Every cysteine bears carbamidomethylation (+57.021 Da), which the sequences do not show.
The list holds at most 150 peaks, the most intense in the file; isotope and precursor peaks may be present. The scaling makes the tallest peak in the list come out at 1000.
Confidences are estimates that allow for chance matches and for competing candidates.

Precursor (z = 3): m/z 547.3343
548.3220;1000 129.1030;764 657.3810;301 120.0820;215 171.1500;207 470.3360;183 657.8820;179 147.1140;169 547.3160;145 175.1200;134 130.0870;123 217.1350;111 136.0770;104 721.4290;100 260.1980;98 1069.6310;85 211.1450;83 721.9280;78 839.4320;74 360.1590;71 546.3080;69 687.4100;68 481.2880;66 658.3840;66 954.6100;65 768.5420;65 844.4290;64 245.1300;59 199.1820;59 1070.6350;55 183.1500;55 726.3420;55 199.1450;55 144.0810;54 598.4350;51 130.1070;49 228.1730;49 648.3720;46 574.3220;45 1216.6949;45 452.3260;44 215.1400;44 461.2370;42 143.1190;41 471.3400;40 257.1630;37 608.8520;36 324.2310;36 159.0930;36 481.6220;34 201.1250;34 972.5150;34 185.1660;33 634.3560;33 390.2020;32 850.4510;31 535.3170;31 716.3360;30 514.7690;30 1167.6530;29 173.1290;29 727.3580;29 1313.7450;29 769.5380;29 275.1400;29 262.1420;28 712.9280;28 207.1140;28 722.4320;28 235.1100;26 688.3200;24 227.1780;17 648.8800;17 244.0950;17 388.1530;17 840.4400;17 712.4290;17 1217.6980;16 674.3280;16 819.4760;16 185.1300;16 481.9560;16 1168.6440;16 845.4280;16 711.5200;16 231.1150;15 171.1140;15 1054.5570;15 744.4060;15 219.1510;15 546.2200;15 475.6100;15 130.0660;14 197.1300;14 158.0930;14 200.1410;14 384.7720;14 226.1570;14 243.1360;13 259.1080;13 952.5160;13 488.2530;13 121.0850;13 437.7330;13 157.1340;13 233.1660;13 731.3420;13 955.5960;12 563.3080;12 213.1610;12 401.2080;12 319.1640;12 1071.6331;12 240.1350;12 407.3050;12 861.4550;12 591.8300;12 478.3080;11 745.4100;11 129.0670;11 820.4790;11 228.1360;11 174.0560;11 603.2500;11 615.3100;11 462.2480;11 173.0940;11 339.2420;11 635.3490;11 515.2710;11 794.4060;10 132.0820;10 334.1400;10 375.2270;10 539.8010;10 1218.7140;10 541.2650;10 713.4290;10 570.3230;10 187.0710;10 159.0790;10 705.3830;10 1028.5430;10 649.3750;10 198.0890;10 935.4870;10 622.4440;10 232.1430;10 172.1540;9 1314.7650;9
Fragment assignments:
- y1 +K, 147.1140
- y2 +L, 260.1980
- y4 +PL, 470.3360
- y5 +K, 598.4350
- y6 +L, 711.5200
- y7 +G, 768.5420
- y7++, 384.7720
- y9 +GE, 954.6100
- y10 +D, 1069.6310
- y10++, 535.3170
- y11 +F, 1216.6949
- y11++, 608.8520
- y12 +P, 1313.7450
- y12++, 657.3810
- y13++ +K, 721.4290
- y13+++, 481.2880
- b2 +VV, 199.1450
- b12++, 634.3560
- y1-H2O, 129.1030
- y1-NH3, 130.0870
- y4-H2O, 452.3260
- y12-H2O++, 648.3720
- y13-H2O++, 712.4290
- y13-NH3++, 712.9280
- a2, 171.1500
- int. GEG, 244.0950
- int. PLL, 324.2310
- int. LKP, 339.2420
- int. PFD, 360.1590
- int. KPFD, 488.2530
- int. PFDGE, 546.2200
- immonium F, 120.0820
- immonium F isotope, 121.0850
- y1-H2O isotope, 130.1070
- a2 isotope, 172.1540
- y4 isotope, 471.3400
- y13+++ isotope, 481.6220
- y13+++ 2nd isotope, 481.9560
- y12++ isotope, 657.8820
- y12++ 2nd isotope, 658.3840
- y13-NH3++ isotope, 713.4290
- y13++ isotope, 721.9280
- y13++ 2nd isotope, 722.4320
- y10 isotope, 1070.6350
- y10 2nd isotope, 1071.6331
- y11 isotope, 1217.6980
Shortlist:
1. VVKPFDGEGLKPLLK - 0.99
Modifications: none; Elemental formula: C78H130N18O20; Calculated mass: 1638.9709 Da; Precursor error: +6.2 ppm; Intensity explained: 50%; Backbone bonds with an ion: 12 of 14; Stretches of unproven order: G7-E8

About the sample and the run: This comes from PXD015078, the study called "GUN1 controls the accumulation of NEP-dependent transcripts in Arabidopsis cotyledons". Material from Arabidopsis thaliana was analysed. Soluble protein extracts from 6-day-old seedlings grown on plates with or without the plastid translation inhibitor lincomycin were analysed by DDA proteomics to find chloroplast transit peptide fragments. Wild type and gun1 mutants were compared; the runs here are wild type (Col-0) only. The sample: strain: Col-0; genotype: wild type; material: seedlings (cotyledons); treatment: lincomycin; time: 6 days after sowing; extract: soluble protein fraction. Protein digestion was performed with trypsin. Data were collected on Q Exactive.